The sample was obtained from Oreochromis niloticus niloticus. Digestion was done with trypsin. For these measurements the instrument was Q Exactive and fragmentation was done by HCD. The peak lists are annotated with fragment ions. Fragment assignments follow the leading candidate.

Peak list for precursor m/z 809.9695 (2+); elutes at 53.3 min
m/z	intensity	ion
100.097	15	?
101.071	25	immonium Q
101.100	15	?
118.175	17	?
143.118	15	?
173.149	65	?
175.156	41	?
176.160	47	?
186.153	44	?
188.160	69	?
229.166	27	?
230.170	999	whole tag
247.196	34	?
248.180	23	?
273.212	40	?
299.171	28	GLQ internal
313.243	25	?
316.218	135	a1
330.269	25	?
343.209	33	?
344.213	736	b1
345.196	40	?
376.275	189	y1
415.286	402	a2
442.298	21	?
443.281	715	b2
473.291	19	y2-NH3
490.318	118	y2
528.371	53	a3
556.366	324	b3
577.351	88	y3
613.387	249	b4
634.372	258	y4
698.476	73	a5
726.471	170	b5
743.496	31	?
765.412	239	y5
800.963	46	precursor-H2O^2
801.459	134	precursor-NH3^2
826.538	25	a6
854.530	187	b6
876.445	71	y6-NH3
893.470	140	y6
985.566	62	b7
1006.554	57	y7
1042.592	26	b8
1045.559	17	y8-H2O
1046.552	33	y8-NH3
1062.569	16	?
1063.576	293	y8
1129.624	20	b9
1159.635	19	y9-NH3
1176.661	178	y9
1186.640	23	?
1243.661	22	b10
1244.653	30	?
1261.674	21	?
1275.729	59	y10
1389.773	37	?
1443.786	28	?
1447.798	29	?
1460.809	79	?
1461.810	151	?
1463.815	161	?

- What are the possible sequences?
    (tmt)-NVIGLQMGSNK(tmt) [0.99]

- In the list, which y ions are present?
  y1, y2, y3, y4, y5, y6, y7, y8, y9 and y10.

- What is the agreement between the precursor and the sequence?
  Calc. m/z 809.9712, error -2.1 ppm.

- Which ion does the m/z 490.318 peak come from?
  That's y2 at m/z 490.318, in other words the last 2 residues (NK), charge 1+.

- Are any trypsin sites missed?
  The peptide contains none.